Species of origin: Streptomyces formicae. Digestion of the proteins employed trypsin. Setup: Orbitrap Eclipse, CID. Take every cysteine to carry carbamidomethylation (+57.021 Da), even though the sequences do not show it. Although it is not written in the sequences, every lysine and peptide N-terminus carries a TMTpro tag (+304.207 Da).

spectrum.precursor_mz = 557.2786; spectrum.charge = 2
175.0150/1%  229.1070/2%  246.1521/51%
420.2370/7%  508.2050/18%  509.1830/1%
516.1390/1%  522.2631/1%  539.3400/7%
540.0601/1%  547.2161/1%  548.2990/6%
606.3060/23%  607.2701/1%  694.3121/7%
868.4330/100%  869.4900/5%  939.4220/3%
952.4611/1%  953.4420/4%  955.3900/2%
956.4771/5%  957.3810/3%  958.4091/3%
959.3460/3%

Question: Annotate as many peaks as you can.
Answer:
- 246.1521: y2
- 420.2370: b1
- 606.3060: b3
- 694.3121: y6
- 868.4330: b5
- 939.4220: b6

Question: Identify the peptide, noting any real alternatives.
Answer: {"DADFDAR": 0.98}

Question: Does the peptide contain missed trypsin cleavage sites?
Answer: Missed sites: 0.

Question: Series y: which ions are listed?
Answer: y2 and y6.

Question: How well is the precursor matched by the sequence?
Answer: Expected m/z 557.2784; deviation +0.3 ppm.